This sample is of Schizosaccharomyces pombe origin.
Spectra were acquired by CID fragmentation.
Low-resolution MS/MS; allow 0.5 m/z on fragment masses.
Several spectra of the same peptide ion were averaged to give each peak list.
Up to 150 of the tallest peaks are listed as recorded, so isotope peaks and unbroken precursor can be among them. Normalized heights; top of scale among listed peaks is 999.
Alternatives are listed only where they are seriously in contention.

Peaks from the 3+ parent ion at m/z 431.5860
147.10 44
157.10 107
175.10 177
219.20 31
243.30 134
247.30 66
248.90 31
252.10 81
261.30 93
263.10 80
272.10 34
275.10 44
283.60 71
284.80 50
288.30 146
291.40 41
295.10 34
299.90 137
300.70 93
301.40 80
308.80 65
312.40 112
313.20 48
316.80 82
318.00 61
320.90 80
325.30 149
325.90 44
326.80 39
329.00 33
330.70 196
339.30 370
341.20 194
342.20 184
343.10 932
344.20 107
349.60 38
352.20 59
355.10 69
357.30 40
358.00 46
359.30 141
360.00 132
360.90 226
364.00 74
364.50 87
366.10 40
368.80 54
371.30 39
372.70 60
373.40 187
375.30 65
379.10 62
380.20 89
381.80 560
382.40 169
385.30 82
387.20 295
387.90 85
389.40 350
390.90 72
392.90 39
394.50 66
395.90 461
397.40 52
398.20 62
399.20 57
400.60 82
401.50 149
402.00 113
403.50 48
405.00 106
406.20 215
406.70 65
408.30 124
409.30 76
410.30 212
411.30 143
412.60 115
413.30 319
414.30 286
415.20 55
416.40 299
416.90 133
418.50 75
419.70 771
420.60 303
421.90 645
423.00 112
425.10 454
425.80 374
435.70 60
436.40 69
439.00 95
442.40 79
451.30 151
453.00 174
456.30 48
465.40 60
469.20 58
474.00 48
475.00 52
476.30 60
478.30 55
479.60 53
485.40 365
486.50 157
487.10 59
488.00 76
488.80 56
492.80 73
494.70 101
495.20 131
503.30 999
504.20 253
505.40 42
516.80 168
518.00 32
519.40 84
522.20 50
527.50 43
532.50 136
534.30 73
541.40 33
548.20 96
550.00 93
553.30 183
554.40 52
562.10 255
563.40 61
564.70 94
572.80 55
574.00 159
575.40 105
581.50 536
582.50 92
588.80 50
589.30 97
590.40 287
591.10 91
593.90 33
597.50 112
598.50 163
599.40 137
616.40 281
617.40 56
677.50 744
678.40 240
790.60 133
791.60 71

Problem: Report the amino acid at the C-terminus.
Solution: The residue is arginine (R).

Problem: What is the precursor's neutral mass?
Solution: Multiplying (m/z − 1.00728) by 3 gives a neutral mass of 1291.736 Da.

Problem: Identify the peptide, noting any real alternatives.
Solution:
  LGGHLAQINTIR: secure, 99%

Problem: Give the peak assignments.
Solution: 175.10 y(1), 288.30 y(2), 339.30 b(7)^2, 389.40 y(3), 395.90 b(8)^2, 408.30 y(7)^2, 425.80 parent-H2O^3, 453.00 b(9)^2, 478.30 b(5), 503.30 y(4) or b(10)^2, 562.10 y(10)^2, 590.40 y(11)^2, 616.40 y(5), 617.40 y(5)+i, 677.50 b(7), 678.40 b(7)+i, 790.60 b(8), 791.60 b(8)+i

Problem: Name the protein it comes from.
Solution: Uncharacterized WD repeat-containing protein C713.05 (SPBC713.05, Q9C1X0), residues 94 to 105.

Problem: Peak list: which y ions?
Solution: y1, y2, y3, y5, y7, y10 and y11.

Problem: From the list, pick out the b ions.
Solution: b5, b7, b8 and b9.